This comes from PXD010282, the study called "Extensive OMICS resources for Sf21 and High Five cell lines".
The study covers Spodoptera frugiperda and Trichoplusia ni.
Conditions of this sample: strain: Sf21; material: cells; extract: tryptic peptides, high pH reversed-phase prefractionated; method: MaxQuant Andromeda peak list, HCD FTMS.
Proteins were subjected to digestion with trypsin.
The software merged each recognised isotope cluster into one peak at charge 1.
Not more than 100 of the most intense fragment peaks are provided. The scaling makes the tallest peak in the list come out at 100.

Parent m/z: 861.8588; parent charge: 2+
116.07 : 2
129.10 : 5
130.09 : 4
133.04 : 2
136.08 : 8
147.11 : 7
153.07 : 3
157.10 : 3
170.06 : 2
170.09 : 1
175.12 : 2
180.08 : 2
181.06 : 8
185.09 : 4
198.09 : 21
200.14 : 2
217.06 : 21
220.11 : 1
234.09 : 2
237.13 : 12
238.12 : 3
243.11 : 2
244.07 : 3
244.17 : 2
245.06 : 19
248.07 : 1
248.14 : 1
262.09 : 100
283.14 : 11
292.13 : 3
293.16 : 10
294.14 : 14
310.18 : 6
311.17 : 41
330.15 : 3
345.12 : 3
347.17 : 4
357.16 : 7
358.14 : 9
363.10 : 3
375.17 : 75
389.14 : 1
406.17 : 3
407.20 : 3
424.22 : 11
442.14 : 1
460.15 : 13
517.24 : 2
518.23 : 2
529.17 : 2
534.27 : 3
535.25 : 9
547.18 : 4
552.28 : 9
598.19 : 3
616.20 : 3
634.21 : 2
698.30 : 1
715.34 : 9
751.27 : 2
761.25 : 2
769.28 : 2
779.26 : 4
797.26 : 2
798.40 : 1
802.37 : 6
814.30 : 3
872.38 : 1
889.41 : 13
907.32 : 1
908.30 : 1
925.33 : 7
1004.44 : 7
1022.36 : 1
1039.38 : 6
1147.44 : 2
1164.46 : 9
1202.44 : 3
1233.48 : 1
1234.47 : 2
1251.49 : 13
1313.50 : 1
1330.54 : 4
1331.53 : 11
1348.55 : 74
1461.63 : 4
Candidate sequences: {"M[Oxidation]NLPSC[Carbamidomethyl]DSSYQNYK": "99%"}
Chemical formula: C71H107N19O27S2 | Calculated monoisotopic mass: 1721.7025 Da | Precursor mass error: +0.3 ppm | Explained intensity: 78% | Residues whose order the peaks leave open: M1-N2
Peak assignments: 129.10 = y1-H2O, 130.09 = y1-NH3, 133.04 = imm(C(cam)), 136.08 = imm(Y), 147.11 = y1, 157.10 = int. PS-CO, 185.09 = int. PS, 198.09 = b2-CH4SO, 234.09 = a2, 243.11 = int. QN, 244.07 = b2-H2O, 245.06 = b2-NH3, 248.07 = int. SC[Carbamidomethyl], 262.09 = b2, 292.13 = int. YQ, 310.18 = y2, 311.17 = b3-CH4SO, 345.12 = int. PSC[Carbamidomethyl], 347.17 = a3, 357.16 = b3-H2O, 358.14 = b3-NH3, 363.10 = int. SC[Carbamidomethyl]D, 375.17 = b3, 406.17 = int. YQN, 407.20 = y3-NH3, 424.22 = y3, 460.15 = int. PSC[Carbamidomethyl]D, 534.27 = y4-H2O, 535.25 = y4-NH3, 547.18 = int. PSC[Carbamidomethyl]DS, 552.28 = y4, 634.21 = int. PSC[Carbamidomethyl]DSS, 715.34 = y5, 802.37 = y6, 872.38 = y7-NH3, 889.41 = y7, 1004.44 = y8, 1147.44 = y9-NH3, 1164.46 = y9, 1233.48 = y10-H2O, 1234.47 = y10-NH3, 1251.49 = y10, 1330.54 = y11-H2O, 1331.53 = y11-NH3, 1348.55 = y11, 1461.63 = y12